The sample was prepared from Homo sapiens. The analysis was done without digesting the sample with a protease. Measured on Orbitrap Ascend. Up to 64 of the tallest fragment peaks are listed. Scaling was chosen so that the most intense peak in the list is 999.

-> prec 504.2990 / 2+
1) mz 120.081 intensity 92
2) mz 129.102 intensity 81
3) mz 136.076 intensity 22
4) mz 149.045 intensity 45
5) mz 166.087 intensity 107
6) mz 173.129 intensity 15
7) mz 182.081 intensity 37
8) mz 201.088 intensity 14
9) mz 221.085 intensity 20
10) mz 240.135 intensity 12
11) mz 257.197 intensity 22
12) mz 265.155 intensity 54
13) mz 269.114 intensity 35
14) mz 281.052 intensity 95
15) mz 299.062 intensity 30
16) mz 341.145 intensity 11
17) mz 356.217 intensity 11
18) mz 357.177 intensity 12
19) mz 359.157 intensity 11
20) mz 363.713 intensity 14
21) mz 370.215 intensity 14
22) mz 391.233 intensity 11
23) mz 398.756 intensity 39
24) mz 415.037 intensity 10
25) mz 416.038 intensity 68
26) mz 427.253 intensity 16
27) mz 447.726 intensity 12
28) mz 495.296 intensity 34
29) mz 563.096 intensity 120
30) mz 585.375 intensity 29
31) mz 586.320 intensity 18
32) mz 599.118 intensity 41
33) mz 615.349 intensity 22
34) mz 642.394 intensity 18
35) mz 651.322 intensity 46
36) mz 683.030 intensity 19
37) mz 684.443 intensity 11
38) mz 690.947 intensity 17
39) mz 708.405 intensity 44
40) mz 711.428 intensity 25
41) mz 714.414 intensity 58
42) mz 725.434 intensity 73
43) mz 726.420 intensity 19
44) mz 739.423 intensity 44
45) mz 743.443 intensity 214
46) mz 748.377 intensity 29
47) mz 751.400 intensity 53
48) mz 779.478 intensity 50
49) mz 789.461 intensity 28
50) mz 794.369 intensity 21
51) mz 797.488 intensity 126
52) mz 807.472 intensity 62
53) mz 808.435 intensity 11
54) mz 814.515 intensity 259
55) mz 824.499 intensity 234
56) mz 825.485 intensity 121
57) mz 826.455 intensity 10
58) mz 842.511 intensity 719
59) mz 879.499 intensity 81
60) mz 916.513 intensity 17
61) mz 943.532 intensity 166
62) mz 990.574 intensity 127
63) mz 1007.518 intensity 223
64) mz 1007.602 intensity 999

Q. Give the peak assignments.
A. [(166.087, "y1 +F"), (265.155, "y2 +V"), (751.400, "y7"), (879.499, "y8 +K"), (257.197, "b2 +KK"), (585.375, "b5 +KAE"), (642.394, "b6 +G"), (743.443, "b7 +T"), (842.511, "b8 +V"), (725.434, "b7-H2O"), (726.420, "b7-NH3"), (363.713, "b7-NH3^2"), (824.499, "b8-H2O"), (825.485, "b8-NH3"), (814.515, "a8"), (495.296, "prec-H2O^2"), (359.157, "int. AEGT"), (120.081, "F immonium")]

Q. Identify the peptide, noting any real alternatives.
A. {"KKKAEGTVF": "very high, 99%"}

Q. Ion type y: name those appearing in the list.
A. y1, y2, y7 and y8.

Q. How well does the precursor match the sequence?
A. m/z (calc) = 504.2978; error = +2.3 ppm.